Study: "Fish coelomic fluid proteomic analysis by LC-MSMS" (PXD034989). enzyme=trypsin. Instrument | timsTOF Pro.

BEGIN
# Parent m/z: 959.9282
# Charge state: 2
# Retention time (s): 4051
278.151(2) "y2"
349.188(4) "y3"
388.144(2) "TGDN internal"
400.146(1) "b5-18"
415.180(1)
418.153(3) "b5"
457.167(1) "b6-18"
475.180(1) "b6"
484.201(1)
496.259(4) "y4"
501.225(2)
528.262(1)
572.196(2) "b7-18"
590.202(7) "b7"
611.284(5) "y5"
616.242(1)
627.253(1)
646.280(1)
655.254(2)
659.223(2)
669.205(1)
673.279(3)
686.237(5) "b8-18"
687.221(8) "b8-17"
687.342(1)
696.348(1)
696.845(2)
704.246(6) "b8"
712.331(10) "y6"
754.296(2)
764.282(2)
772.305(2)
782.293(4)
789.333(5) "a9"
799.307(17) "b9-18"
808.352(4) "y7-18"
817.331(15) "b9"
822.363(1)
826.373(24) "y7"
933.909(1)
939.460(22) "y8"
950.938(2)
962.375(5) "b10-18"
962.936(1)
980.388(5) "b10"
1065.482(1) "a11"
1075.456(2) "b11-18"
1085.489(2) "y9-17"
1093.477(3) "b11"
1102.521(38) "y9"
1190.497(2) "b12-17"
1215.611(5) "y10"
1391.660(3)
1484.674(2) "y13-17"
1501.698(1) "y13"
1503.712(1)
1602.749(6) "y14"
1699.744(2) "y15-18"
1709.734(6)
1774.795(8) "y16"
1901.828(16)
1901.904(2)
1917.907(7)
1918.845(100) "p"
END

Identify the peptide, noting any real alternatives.
1) GSGDTGDNIYLNTDFAMK, probability 0.99

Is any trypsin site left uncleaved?
No missed sites.

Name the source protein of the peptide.
chitinase (A0A8C1W5V5, Cyprinus carpio), residues 232 to 249; it is shared, with other genes numbering 12.

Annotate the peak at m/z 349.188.
m/z 349.188 = y3; the last 3 residues (AMK), charge 1+.

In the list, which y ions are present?
y2, y3, y4, y5, y6, y7, y8, y9, y10, y13, y14 and y16.